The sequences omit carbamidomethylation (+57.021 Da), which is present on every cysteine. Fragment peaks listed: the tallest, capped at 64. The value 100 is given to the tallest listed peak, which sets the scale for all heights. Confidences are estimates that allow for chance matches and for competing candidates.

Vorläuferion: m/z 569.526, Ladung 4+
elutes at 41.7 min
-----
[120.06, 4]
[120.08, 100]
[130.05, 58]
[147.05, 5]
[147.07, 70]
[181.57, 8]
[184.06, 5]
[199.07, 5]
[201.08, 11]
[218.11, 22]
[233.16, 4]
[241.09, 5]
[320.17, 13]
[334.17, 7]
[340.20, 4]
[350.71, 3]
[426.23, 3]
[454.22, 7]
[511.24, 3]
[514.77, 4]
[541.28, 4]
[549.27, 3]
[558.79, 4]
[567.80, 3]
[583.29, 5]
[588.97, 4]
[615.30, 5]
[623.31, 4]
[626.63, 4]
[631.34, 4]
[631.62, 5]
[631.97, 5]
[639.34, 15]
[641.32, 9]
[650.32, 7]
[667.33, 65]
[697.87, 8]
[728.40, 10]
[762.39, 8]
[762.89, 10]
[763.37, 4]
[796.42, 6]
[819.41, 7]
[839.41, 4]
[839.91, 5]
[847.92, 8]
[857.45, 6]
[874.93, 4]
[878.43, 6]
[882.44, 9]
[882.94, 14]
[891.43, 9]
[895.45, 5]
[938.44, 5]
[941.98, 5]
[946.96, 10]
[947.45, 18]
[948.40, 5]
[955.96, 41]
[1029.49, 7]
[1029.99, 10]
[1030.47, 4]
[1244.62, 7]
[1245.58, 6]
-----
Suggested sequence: KGMHGGVPGGKQFIENGSEFAQ 0.99
Modified residues: none
Monoisotopic mass: 2274.0852 Da
Cleavages seen: 14 of 21
Protein's organism: Homo sapiens
Neutral mass: 2274.075 Da
Stretches of unproven order: K1-H4, G6-V7, P8-G10, K11-Q12
Marked peaks: 120.08 [imm. F] | 130.05 [y1-NH3] | 147.07 [y1] | 201.08 [y2-NH3] | 218.11 [y2] | 334.17 [b7²⁺] | 340.20 [internal-PGGK] | 426.23 [a4] | 454.22 [b4] | 511.24 [b5] | 558.79 [b12-H2O²⁺] | 567.80 [b12²⁺] | 639.34 [a7] | 641.32 [b13²⁺] | 650.32 [b7-NH3] | 667.33 [b7] | 697.87 [b14²⁺] | 762.39 [b15²⁺] | 762.89 [b15²⁺ iso1] | 819.41 [b16²⁺] | 839.41 [b17-NH3²⁺] | 839.91 [b17-NH3²⁺ iso1] | 847.92 [b17²⁺] | 878.43 [b10] | 882.44 [b18-H2O²⁺] | 882.94 [y17²⁺] | 891.43 [b18²⁺] | 946.96 [b19-H2O²⁺] | 947.45 [b19-NH3²⁺] | 955.96 [b19²⁺] | 1029.49 [b20²⁺] | 1029.99 [b20²⁺ iso1]

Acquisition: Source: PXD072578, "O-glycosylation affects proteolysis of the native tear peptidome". In terms of species, the sample is from Homo sapiens. No protease digestion was performed before the peptides were measured. The fragmentation method was HCD, and the measurements were made on Orbitrap Eclipse.